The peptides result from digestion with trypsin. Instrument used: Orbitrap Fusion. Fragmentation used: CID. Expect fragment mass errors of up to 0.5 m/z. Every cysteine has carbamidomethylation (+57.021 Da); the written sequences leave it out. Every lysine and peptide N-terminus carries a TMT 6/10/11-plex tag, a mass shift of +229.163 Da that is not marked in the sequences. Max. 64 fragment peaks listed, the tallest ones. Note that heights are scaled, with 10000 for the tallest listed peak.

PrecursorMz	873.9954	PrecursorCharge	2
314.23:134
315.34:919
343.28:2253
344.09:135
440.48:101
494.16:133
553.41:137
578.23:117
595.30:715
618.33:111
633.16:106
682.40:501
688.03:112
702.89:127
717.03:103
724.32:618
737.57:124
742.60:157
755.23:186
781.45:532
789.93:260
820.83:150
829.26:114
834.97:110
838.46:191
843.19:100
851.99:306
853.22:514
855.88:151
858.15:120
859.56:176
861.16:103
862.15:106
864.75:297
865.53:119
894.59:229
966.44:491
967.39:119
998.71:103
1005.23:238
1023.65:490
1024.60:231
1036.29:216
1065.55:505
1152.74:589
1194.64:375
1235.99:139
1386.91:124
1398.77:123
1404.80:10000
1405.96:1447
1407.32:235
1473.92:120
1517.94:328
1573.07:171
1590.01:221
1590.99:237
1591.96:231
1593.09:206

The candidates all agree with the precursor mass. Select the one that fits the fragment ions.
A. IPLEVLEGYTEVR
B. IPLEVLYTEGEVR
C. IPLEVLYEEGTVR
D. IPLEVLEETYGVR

Result: D, IPLEVLEETYGVR.

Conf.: secure, 99%
Ion assignments:
595.30 → y5
724.32 → y6
966.44 → y8
1065.55 → y9
1194.64 → y10
1404.80 → y12
343.28 → b1
682.40 → b4
781.45 → b5
894.59 → b6
1023.65 → b7
1152.74 → b8
315.34 → a1
967.39 → y8 iso1
1024.60 → b7 iso1
1405.96 → y12 iso1